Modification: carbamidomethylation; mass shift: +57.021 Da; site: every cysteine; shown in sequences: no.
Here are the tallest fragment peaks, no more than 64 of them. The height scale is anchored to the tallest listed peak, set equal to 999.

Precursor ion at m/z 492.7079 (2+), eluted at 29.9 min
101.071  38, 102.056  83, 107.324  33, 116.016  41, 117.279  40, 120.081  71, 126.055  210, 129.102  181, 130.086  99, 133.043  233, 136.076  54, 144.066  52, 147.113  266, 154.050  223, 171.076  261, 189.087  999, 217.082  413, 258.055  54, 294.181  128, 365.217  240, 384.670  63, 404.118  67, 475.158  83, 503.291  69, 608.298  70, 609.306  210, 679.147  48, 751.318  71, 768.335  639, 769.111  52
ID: SECNEAFK (very high)
Modifications: only the fixed ones | Chemical formula: C40H61N11O16S | Share of listed intensity explained: 70% | Cleavages seen: 5 of 7 | Neutral mass: 983.401 Da
Fragment ions: imm E 102.056, imm F 120.081, y_1-H2O 129.102, y_1-NH3 130.086, imm C(cam) 133.043, y_1 147.113, a_2 189.087, b_2 217.082, y_2 294.181, y_3 365.217, y_6²⁺ 384.670, internal CNEA 475.158, y_5 608.298, y_6 768.335

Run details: The origin of the sample is Drosophila melanogaster. Recorded for this sample: strain: w1118; material: sperm from seminal vesicles; time: 7 days old; medium: cornmeal medium. Proteins were digested with trypsin. Mass spectrometer: Q Exactive.